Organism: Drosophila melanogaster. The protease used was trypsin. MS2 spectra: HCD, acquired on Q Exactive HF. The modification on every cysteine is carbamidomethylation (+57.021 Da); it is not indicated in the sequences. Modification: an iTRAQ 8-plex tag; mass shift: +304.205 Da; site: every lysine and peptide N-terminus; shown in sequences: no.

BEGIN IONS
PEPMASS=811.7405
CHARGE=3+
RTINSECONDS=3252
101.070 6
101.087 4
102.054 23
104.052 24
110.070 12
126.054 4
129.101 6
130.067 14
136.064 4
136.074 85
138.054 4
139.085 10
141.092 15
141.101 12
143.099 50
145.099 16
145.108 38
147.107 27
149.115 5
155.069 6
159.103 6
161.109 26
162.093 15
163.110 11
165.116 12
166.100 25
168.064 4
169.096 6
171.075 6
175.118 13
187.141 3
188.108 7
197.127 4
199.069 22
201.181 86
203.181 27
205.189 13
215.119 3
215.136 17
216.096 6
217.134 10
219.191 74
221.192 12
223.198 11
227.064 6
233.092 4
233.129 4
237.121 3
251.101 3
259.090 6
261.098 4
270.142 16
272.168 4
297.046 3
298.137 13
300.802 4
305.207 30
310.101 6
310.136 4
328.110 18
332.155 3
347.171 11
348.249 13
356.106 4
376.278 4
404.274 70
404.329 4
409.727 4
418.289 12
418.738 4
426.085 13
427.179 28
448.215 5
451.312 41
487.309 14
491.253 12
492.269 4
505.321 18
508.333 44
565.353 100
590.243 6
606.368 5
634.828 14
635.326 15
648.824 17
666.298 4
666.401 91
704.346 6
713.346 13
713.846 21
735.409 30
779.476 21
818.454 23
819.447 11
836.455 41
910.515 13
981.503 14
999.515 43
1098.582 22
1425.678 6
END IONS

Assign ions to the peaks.
* 451.312 = y1 +K
* 508.333 = y2 +G
* 565.353 = y3 +G
* 666.401 = y4 +T
* 779.476 = y5 +L
* 910.515 = y6 +M
* 404.274 = b1 +V
* 505.321 = b2 +T
* 606.368 = b3 +T
* 735.409 = b4 +E
* 836.455 = b5 +T
* 999.515 = b6 +Y
* 1098.582 = b7 +V
* 487.309 = b2-H2O
* 981.503 = b6-H2O
* 1425.678 = b10-H3PO4
* 376.278 = a1
* 216.096 = internal TGG
* 426.085 = internal S[+79.9663]EE
* 102.054 = E immonium
* 104.052 = M immonium
* 136.074 = Y immonium
* 305.207 = tag ion

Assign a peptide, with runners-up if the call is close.
VTTETYVS[+79.9663]EEMLTGGK, 99%

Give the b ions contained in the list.
b1, b2, b3, b4, b5, b6 and b7.

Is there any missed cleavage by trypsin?
None.